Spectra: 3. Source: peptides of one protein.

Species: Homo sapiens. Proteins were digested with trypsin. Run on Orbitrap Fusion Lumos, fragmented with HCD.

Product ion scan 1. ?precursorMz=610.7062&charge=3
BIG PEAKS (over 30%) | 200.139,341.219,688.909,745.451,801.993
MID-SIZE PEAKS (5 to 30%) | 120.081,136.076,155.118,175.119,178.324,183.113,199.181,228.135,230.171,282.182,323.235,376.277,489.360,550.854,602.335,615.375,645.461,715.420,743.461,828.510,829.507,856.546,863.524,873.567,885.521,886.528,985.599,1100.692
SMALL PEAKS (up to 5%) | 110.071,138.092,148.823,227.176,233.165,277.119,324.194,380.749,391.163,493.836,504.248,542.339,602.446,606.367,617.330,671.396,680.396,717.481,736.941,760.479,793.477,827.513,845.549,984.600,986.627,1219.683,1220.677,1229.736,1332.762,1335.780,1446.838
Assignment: NLLIFENLIDLK[TMT6plex]R (99%)
Interpreted peaks: [(120.081, "F immonium"), (175.119, "y1"), (199.181, "int. LL-CO"), (200.139, "a2"), (227.176, "int. LL"), (228.135, "b2"), (230.171, "cleaved tag"), (277.119, "int. FE"), (323.235, "y3++"), (324.194, "b3-NH3"), (341.219, "b3"), (380.749, "y4++"), (391.163, "int. FEN"), (493.836, "y6++"), (504.248, "int. IFEN"), (542.339, "y7-NH3++"), (550.854, "y7++"), (606.367, "y8-H2O++"), (615.375, "y8++"), (645.461, "y3"), (680.396, "y9-NH3++"), (688.909, "y9++"), (736.941, "y10-NH3++"), (743.461, "y4-NH3"), (745.451, "y10++"), (793.477, "y11-NH3++"), (801.993, "y11++"), (828.510, "b12++"), (856.546, "y5-NH3"), (873.567, "y5"), (1100.692, "y7"), (1229.736, "y8")]

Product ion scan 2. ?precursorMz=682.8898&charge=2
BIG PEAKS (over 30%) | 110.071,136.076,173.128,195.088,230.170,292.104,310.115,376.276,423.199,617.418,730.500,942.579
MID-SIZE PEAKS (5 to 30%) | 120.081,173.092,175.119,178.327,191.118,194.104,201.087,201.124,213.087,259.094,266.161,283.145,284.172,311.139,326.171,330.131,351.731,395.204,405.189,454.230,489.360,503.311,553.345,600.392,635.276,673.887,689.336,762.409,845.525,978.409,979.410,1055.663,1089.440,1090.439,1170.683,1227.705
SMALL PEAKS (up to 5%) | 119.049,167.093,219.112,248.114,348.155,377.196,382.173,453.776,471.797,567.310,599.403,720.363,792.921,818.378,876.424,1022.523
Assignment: HGDLPDIQIK[TMT6plex] (99%)
Interpreted peaks: [(110.071, "H immonium"), (167.093, "a2"), (195.088, "b2"), (213.087, "int. PD"), (230.170, "cleaved tag"), (292.104, "b3-H2O"), (310.115, "b3"), (326.171, "int. DLP"), (376.276, "y1"), (395.204, "a4"), (405.189, "b4-H2O"), (423.199, "b4"), (454.230, "int. PDIQ"), (471.797, "y6++"), (489.360, "y2"), (567.310, "int. PDIQI"), (599.403, "y3-H2O"), (600.392, "y3-NH3"), (617.418, "y3"), (635.276, "b6"), (673.887, "prec-H2O++"), (730.500, "y4"), (845.525, "y5"), (876.424, "b8"), (942.579, "y6"), (1055.663, "y7"), (1170.683, "y8"), (1227.705, "y9")]

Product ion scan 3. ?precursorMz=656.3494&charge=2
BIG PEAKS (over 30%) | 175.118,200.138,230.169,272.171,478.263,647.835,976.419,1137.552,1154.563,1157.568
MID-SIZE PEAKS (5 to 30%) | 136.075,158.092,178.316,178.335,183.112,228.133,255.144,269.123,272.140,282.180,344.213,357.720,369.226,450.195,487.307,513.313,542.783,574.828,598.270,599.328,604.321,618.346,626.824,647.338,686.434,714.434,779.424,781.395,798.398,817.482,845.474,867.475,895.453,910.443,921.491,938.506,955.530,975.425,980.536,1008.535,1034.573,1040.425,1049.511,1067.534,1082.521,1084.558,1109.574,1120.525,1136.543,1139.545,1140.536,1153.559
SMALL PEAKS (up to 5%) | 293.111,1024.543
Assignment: NIEK[TMT6plex]MYER (99%)
Interpreted peaks: [(136.075, "Y immonium"), (158.092, "y1-NH3"), (175.118, "y1"), (200.138, "a2"), (228.133, "b2"), (230.169, "cleaved tag"), (357.720, "b4++"), (450.195, "y3-NH3"), (478.263, "y5++"), (542.783, "y6++"), (598.270, "y4"), (599.328, "y7++"), (618.346, "int. EK[TMT6plex]M"), (647.338, "prec-H2O++"), (647.835, "prec-NH3++"), (686.434, "a4"), (714.434, "b4"), (817.482, "a5"), (845.474, "b5"), (938.506, "y5-NH3"), (955.530, "y5"), (980.536, "a6"), (1008.535, "b6"), (1067.534, "y6-NH3"), (1084.558, "y6")]

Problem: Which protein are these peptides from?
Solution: DNA-dependent protein kinase catalytic subunit (PRKDC, P78527).